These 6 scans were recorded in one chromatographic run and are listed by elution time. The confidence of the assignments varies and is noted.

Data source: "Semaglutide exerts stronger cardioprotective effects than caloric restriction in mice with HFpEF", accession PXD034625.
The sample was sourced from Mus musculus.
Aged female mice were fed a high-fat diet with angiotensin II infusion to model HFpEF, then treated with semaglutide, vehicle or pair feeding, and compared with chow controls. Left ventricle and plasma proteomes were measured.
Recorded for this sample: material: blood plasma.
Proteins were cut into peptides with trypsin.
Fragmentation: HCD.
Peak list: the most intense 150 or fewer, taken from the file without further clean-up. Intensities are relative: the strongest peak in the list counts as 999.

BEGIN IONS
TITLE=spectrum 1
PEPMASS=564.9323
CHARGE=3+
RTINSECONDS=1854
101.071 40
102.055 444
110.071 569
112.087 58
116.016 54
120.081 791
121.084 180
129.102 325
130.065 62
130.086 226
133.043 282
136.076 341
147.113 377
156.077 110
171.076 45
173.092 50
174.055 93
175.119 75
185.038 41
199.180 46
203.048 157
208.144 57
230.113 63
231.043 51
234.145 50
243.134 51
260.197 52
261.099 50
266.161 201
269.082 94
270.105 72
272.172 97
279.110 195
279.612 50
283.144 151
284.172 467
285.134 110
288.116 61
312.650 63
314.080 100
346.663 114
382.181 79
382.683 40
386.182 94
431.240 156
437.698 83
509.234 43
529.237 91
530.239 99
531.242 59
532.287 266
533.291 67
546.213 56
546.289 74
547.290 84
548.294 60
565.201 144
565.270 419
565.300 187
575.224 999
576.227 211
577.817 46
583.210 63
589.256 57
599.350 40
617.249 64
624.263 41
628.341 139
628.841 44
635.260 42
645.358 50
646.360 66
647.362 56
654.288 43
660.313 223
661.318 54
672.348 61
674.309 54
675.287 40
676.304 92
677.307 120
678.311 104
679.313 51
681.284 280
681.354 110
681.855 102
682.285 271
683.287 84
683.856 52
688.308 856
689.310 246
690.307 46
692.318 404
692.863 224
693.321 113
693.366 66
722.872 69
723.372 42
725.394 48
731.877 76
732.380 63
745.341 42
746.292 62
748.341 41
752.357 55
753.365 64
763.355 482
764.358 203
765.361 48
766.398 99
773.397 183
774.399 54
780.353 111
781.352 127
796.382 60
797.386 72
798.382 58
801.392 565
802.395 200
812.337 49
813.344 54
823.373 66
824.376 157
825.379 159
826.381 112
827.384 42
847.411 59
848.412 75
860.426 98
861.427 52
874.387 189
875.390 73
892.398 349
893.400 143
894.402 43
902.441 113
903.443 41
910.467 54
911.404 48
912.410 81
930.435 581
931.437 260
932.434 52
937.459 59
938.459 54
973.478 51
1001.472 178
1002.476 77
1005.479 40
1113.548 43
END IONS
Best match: C[Pyro-carbamidomethyl]STSRLLEAC[Carbamidomethyl]TFHK
Conf.: moderate, 75%
Matched peaks: 102.06 [Imm-E]; 110.07 [Imm-H]; 112.09 [Imm-R-NH3]; 116.02 [a_1]; 120.08 [Imm-F]; 121.08 [Imm-F 13C]; 129.10 [y_1-H2O]; 130.09 [y_1-NH3]; 133.04 [Imm-C(cam)]; 147.11 [y_1]; 203.05 [a_2]; 231.04 [b_2]; 243.13 [LE internal]; 266.16 [y_2-H2O]; 279.11 [b_5-H2O++]; 279.61 [b_5-H2O++ 13C]; 284.17 [y_2]; 285.13 [FH internal]; 288.12 [b_5++]; 314.08 [b_3-H2O]; 346.66 [y_5++]; 382.18 [y_6++]; 382.68 [y_6++ 13C]; 386.18 [TFH internal]; 431.24 [y_3]; 437.70 [y_7-H2O++]; 532.29 [y_4]; 533.29 [y_4 13C]; 546.21 [C[Carbamidomethyl]TFH internal]; 575.22 [b_5]; 576.23 [b_5 13C]; 660.31 [a_6]; 661.32 [a_6 13C]; 672.35 [y_11-H2O++]; 674.31 [y_5-H2O]; 675.29 [y_5-NH3]; 681.35 [y_11++]; 681.86 [y_11++ 13C]; 688.31 [b_6]; 689.31 [b_6 13C]; 690.31 [b_6 13C2]; 692.32 [y_5]; 693.32 [y_5 13C]; 722.87 [y_12-H2O++]; 723.37 [y_12-H2O++ 13C]; 731.88 [y_12++]; 732.38 [y_12++ 13C]; 745.34 [y_6-H2O]; 763.36 [y_6]; 764.36 [y_6 13C]; 765.36 [y_6 13C2]; 773.40 [a_7]; 774.40 [a_7 13C]; 801.39 [b_7]; 802.40 [b_7 13C]; 874.39 [y_7-H2O]; 875.39 [y_7-H2O 13C]; 892.40 [y_7]; 893.40 [y_7 13C]; 894.40 [y_7 13C2]; 902.44 [a_8]; 903.44 [a_8 13C]; 930.44 [b_8]; 931.44 [b_8 13C]; 932.43 [b_8 13C2]; 973.48 [a_9]; 1001.47 [b_9]; 1002.48 [b_9 13C]; 1005.48 [y_8]

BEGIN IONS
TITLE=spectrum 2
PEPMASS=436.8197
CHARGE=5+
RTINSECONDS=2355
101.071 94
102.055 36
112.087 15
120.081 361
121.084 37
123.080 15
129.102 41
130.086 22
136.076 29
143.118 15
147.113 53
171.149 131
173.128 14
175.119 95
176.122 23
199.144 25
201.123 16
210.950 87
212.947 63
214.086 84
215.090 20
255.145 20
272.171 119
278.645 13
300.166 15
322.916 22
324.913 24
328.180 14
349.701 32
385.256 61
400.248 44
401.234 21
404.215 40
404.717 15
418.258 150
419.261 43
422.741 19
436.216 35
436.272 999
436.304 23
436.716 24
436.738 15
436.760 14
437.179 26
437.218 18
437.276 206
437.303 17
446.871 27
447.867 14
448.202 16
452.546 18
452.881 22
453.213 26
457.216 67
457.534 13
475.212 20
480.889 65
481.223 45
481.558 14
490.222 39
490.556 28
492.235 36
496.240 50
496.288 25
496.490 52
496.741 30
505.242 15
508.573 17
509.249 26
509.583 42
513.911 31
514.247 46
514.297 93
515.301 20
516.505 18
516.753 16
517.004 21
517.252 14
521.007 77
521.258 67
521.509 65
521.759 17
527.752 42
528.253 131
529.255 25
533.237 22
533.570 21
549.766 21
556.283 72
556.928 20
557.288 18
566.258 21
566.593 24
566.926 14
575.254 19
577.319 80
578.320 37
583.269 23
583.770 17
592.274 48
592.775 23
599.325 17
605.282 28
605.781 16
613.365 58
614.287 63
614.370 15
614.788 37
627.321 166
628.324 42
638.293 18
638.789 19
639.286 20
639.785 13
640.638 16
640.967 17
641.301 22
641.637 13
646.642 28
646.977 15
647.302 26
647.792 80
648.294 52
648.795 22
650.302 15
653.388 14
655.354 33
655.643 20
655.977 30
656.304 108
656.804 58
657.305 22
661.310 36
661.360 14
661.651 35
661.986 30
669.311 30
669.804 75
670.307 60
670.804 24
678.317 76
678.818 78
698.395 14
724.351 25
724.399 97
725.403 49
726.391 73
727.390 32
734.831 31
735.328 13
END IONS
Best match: unassigned

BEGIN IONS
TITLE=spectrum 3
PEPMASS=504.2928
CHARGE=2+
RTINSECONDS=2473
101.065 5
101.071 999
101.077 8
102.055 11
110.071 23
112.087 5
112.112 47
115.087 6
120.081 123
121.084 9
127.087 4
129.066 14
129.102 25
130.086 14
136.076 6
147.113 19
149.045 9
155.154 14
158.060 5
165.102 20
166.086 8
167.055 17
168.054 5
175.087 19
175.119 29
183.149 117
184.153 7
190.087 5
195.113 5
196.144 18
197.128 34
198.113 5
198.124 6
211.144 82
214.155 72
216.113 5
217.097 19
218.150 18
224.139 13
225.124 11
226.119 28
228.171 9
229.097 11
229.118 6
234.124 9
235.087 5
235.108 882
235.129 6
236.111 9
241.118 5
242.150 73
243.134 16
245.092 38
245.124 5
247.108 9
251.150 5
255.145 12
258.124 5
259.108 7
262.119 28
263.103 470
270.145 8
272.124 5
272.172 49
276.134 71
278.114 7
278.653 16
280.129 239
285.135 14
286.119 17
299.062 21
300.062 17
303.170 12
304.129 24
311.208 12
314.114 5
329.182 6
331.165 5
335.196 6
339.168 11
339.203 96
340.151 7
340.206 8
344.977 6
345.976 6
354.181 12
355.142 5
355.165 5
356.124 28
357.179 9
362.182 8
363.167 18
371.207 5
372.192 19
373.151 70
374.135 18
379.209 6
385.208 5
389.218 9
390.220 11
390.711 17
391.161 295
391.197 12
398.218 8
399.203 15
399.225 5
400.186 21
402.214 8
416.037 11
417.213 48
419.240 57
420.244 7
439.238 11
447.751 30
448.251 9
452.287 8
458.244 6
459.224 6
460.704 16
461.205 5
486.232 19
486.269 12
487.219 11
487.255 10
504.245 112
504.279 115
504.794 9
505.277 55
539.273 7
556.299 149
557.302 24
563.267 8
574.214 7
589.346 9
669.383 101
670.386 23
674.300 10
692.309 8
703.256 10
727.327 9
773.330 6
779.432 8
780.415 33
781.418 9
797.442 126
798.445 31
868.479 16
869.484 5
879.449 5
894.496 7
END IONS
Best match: [Delta:H(2)C(2)]-LAQIHFPR
Conf.: strong, 85%
Explained intensity: 39%
Matched peaks: 101.07 [Imm-Q]; 110.07 [Imm-H]; 112.09 [Imm-R-NH3]; 112.11 [a_1]; 120.08 [Imm-F]; 121.08 [Imm-F 13C]; 175.12 [y_1]; 183.15 [a_2]; 184.15 [a_2 13C]; 211.14 [b_2]; 255.15 [y_2-NH3]; 272.17 [y_2]; 278.65 [y_4++]; 311.21 [a_3]; 335.20 [y_5++]; 339.20 [b_3]; 340.21 [b_3 13C]; 379.21 [QIH internal]; 390.71 [y_6-NH3++]; 398.22 [IHF internal]; 399.23 [IHF internal 13C]; 402.21 [y_3-NH3]; 419.24 [y_3]; 420.24 [y_3 13C]; 452.29 [b_4]; 539.27 [y_4-NH3]; 556.30 [y_4]; 557.30 [y_4 13C]; 589.35 [b_5]; 669.38 [y_5]; 670.39 [y_5 13C]; 780.42 [y_6-NH3]; 781.42 [y_6-NH3 13C]; 797.44 [y_6]; 798.45 [y_6 13C]; 868.48 [y_7]; 869.48 [y_7 13C]

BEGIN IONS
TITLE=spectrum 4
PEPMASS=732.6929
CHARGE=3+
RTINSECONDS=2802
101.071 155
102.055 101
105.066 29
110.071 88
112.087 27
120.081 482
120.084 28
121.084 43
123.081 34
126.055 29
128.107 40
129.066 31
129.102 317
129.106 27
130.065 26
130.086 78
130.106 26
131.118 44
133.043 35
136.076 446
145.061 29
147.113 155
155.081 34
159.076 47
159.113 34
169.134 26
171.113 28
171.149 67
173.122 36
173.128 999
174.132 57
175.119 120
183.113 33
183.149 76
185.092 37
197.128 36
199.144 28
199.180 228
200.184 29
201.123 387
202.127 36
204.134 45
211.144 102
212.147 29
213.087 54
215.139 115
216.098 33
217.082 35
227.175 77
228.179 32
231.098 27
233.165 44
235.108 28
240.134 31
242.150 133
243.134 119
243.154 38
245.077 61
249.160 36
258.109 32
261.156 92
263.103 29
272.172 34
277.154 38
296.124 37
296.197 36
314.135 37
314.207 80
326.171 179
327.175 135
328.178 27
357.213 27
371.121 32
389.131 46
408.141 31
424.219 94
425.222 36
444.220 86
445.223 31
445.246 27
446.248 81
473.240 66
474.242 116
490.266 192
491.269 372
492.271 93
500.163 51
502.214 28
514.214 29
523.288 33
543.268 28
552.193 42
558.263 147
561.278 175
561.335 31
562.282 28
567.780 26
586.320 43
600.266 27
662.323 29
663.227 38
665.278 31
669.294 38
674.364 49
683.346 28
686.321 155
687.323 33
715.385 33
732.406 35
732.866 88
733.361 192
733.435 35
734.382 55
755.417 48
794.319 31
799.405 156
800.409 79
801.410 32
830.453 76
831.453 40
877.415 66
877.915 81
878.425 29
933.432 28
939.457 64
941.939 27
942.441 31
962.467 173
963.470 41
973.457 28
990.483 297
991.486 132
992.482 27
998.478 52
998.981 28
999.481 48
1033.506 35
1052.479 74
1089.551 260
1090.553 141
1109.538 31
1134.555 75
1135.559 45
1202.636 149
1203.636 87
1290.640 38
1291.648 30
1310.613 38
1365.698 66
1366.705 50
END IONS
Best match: SILEGSDEYLVC[Carbamidomethyl]K[Formyl]IHYGGK
Conf.: strong, 90%
Molecular formula: C97H150N24O32S | Explained intensity: 43%
Matched peaks: 102.06 [Imm-E]; 110.07 [Imm-H]; 129.10 [y_1-H2O]; 130.09 [y_1-NH3]; 133.04 [Imm-C(cam)]; 136.08 [Imm-Y]; 147.11 [y_1]; 173.13 [a_2]; 174.13 [a_2 13C]; 183.11 [b_2-H2O]; 201.12 [b_2]; 202.13 [b_2 13C]; 204.13 [y_2]; 261.16 [y_3]; 296.20 [b_3-H2O]; 314.21 [b_3]; 389.13 [EGSD internal]; 408.14 [DEY internal]; 424.22 [y_4]; 425.22 [y_4 13C]; 561.28 [y_5]; 562.28 [y_5 13C]; 674.36 [y_6]; 683.35 [y_11++]; 830.45 [y_7]; 831.45 [y_7 13C]; 877.42 [y_15++]; 877.92 [y_15++ 13C]; 941.94 [y_16++]; 942.44 [y_16++ 13C]; 973.46 [y_8-NH3]; 990.48 [y_8]; 991.49 [y_8 13C]; 992.48 [y_8 13C2]; 998.48 [y_17++]; 998.98 [y_17++ 13C]; 999.48 [y_17++ 13C2]; 1089.55 [y_9]; 1090.55 [y_9 13C]; 1202.64 [y_10]; 1203.64 [y_10 13C]; 1365.70 [y_11]; 1366.71 [y_11 13C]

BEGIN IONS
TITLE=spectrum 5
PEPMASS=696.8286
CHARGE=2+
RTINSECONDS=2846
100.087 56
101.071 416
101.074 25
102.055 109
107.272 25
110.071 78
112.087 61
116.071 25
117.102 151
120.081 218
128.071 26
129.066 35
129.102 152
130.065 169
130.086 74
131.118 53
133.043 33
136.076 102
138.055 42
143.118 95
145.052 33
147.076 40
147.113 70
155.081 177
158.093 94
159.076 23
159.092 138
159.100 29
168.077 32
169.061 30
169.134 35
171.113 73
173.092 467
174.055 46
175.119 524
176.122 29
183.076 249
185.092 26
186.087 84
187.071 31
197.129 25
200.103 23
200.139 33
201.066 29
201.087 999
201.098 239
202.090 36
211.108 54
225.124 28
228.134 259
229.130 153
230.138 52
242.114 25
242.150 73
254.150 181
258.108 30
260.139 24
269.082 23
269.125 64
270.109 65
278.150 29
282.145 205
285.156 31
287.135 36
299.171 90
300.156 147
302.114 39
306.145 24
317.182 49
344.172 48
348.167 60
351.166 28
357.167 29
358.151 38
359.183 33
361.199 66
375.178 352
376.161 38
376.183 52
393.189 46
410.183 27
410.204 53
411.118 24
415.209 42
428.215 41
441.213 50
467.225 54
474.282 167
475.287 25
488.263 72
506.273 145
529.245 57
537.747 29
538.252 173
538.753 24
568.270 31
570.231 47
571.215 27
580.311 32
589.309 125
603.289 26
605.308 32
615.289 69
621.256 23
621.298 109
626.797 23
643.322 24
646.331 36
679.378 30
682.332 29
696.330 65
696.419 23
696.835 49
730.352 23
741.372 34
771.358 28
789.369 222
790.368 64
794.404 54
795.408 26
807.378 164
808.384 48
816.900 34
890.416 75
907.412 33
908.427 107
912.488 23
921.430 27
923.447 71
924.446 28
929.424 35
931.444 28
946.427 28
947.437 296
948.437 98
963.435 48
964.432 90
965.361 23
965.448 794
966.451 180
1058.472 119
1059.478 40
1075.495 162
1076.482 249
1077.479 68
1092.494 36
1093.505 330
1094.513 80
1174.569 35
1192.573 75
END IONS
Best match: EAVQGTW[Dioxidation]DLWR
Conf.: weak, 60%
Other contenders: EAVQGTWDLW[Dioxidation]R (very weak, 25%)
Matched peaks under the best match: 101.07 [Imm-Q]; 102.06 [a_1]; 112.09 [Imm-R-NH3]; 143.12 [AV-CO internal]; 158.09 [y_1-NH3]; 159.08 [GT internal]; 159.09 [Imm-W]; 171.11 [AV internal]; 173.09 [a_2]; 175.12 [y_1]; 176.12 [y_1 13C]; 183.08 [b_2-H2O]; 186.09 [QG internal]; 200.14 [VQ-CO internal]; 201.09 [b_2]; 202.09 [b_2 13C]; 228.13 [VQ internal]; 269.13 [QGT-H2O internal]; 282.15 [b_3-H2O]; 285.16 [VQG internal]; 287.14 [QGT internal]; 299.17 [AVQ internal]; 300.16 [b_3]; 344.17 [y_2-NH3]; 361.20 [y_2]; 410.20 [b_4-H2O]; 428.22 [b_4]; 467.23 [b_5-H2O]; 474.28 [y_3]; 475.29 [y_3 13C]; 538.25 [y_8-H2O++]; 538.75 [y_8-H2O++ 13C]; 568.27 [b_6-H2O]; 589.31 [y_4]; 696.84 [parent++]; 789.37 [y_5-H2O]; 790.37 [y_5-H2O 13C]; 807.38 [y_5]; 808.38 [y_5 13C]; 890.42 [y_6-H2O]; 908.43 [y_6]; 947.44 [y_7-H2O]; 948.44 [y_7-H2O 13C]; 965.45 [y_7]; 966.45 [y_7 13C]; 1075.50 [y_8-H2O]; 1076.48 [y_8-NH3]; 1077.48 [y_8-NH3 13C]; 1093.51 [y_8]; 1094.51 [y_8 13C]; 1174.57 [y_9-H2O]; 1192.57 [y_9]

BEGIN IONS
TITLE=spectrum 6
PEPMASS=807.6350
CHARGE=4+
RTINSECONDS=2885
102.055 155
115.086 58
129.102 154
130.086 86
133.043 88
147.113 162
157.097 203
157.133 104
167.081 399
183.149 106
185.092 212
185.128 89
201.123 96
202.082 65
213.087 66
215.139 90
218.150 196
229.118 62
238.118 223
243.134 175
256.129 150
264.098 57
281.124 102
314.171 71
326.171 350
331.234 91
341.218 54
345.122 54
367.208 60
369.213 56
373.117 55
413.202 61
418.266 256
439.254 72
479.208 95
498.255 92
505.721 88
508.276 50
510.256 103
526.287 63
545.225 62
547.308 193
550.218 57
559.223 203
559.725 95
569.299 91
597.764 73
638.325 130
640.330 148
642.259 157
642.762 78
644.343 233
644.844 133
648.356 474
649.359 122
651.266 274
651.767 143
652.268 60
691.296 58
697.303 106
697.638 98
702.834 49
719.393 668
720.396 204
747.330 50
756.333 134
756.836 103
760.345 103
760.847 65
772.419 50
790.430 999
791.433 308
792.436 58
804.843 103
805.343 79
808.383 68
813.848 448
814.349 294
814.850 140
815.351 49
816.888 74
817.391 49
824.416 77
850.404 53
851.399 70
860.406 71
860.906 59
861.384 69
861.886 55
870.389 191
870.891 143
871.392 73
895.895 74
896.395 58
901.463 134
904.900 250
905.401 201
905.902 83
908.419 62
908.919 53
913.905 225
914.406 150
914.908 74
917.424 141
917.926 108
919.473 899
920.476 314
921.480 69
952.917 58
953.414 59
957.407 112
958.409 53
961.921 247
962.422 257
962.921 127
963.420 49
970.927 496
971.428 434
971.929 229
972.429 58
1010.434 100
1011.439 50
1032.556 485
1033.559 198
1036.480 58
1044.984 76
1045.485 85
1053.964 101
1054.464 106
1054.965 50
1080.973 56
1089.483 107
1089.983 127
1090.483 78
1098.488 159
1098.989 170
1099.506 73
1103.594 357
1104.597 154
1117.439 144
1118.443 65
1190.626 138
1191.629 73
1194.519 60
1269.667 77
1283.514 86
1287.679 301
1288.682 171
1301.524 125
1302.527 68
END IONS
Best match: KTHTTC[Carbamidomethyl]P[Oxidation]DC[Carbamidomethyl]PSPIDLSNPSALEAATESLAK
Conf.: moderate, 65%
Other contenders: KTH[Oxidation]TTC[Carbamidomethyl]PDC[Carbamidomethyl]PSPIDLSNPSALEAATESLAK (very weak, 5%)
Matched peaks under the best match: 102.06 [Imm-E]; 129.10 [y_1-H2O]; 130.09 [y_1-NH3]; 133.04 [Imm-C(cam)]; 147.11 [y_1]; 157.10 [PS-CO internal]; 157.13 [AL-CO internal]; 167.08 [PS-H2O internal]; 185.09 [PS internal]; 185.13 [AL internal]; 201.12 [y_2-NH3]; 202.08 [SN internal]; 215.14 [LE-CO internal]; 218.15 [y_2]; 229.12 [ID internal]; 238.12 [PSA-H2O internal]; 243.13 [LE internal]; 256.13 [PSA internal]; 314.17 [ALE internal]; 326.17 [PID internal]; 331.23 [y_3]; 345.12 [C[Carbamidomethyl]PS internal]; 367.21 [b_3]; 369.21 [PSAL internal]; 373.12 [DC[Carbamidomethyl]P internal]; 413.20 [SPID internal]; 418.27 [y_4]; 439.25 [PIDL internal]; 479.21 [b_8++]; 498.26 [PSALE internal]; 510.26 [PSPID internal]; 526.29 [PIDLS internal]; 547.31 [y_5]; 550.22 [b_9-H2O++]; 559.22 [b_9++]; 559.73 [b_9++ 13C]; 569.30 [b_5]; 640.33 [PIDLSN internal]; 642.26 [b_11-H2O++]; 642.76 [b_11-H2O++ 13C]; 644.34 [y_13++]; 644.84 [y_13++ 13C]; 648.36 [y_6]; 649.36 [y_6 13C]; 651.27 [b_11++]; 651.77 [b_11++ 13C]; 652.27 [b_11++ 13C2]; 719.39 [y_7]; 720.40 [y_7 13C]; 747.33 [b_13-H2O++]; 756.33 [b_13++]; 756.84 [b_13++ 13C]; 772.42 [y_8-H2O]; 790.43 [y_8]; 791.43 [y_8 13C]; 792.44 [y_8 13C2]; 804.84 [b_14-H2O++]; 805.34 [b_14-H2O++ 13C]; 813.85 [b_14++]; 814.35 [b_14++ 13C]; 814.85 [b_14++ 13C2]; 815.35 [b_14++ 13C3]; 861.38 [b_15-H2O++]; 861.89 [b_15-H2O++ 13C]; 870.39 [b_15++]; 870.89 [b_15++ 13C]; 871.39 [b_15++ 13C2]; 901.46 [y_9-H2O]; 904.90 [b_16-H2O++]; 905.40 [b_16-H2O++ 13C]; 905.90 [b_16-H2O++ 13C2]; 913.91 [b_16++]; 914.41 [b_16++ 13C]; 914.91 [b_16++ 13C2]; 919.47 [y_9]; 920.48 [y_9 13C]; 921.48 [y_9 13C2]; 957.41 [b_8]; 958.41 [b_8 13C]; 961.92 [b_17-H2O++]; 962.42 [b_17-H2O++ 13C]; 962.92 [b_17-H2O++ 13C2]; 963.42 [b_17-H2O++ 13C3]; 970.93 [b_17++]; 971.43 [b_17++ 13C]; 971.93 [b_17++ 13C2]; 972.43 [b_17++ 13C3]; 1032.56 [y_10]; 1033.56 [y_10 13C]; 1053.96 [b_19-H2O++]; 1054.46 [b_19-H2O++ 13C]; 1054.97 [b_19-H2O++ 13C2]; 1089.48 [b_20-H2O++]; 1089.98 [b_20-H2O++ 13C]; 1090.48 [b_20-H2O++ 13C2]; 1098.49 [b_20++]; 1098.99 [b_20++ 13C]; 1103.59 [y_11]; 1104.60 [y_11 13C]; 1117.44 [b_9]; 1118.44 [b_9 13C]; 1190.63 [y_12]; 1191.63 [y_12 13C]; 1269.67 [y_13-H2O]; 1283.51 [b_11-H2O]; 1287.68 [y_13]; 1288.68 [y_13 13C]; 1301.52 [b_11]; 1302.53 [b_11 13C]